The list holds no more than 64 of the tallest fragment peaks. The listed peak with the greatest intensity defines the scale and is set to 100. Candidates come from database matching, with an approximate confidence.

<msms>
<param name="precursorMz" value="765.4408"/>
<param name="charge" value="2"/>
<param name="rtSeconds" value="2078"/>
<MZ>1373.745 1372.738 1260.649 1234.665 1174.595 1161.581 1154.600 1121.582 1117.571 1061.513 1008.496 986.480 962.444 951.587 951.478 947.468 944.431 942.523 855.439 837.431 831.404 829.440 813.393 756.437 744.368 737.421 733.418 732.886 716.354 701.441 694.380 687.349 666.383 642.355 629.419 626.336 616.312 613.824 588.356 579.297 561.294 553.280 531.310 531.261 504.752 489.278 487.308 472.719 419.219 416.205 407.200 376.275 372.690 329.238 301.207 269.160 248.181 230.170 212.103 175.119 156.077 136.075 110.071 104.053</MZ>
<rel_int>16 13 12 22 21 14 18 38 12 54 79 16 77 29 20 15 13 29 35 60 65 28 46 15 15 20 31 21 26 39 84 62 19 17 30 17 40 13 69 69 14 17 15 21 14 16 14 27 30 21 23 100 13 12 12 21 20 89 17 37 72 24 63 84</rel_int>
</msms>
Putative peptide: (+229.16)-FSDHILPDK(+229.16)
Certainty: confident
Elemental formula: C65[13C]8H114N14[15N]2O19 | Calculated monoisotopic mass: 1528.8655 Da | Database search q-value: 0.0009 | Source protein: Carbohydrate kinase family protein (DQK91_09390, A0A6P1ZHZ5) | Taxon: Oceanidesulfovibrio marinus | Precursor neutral mass: 1528.867 Da | Order not fixed by the main ion series: F1-D3, P7-D8
Peak annotations: 110.07 -> Imm-H; 230.17 -> tag ion; 376.28 -> y1+; 579.30 -> b3+; 588.36 -> y3+; 701.44 -> y4+; 716.35 -> b4+; 756.44 -> precursor-H2O++; 829.44 -> b5+; 942.52 -> b6+; 951.59 -> y6+; 1154.60 -> b8+

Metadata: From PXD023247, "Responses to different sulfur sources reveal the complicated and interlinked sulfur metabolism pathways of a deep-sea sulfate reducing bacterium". The sample material stems from Oceanidesulfovibrio marinus. The digestion used trypsin. Which instrument and fragmentation? Q Exactive Plus and HCD.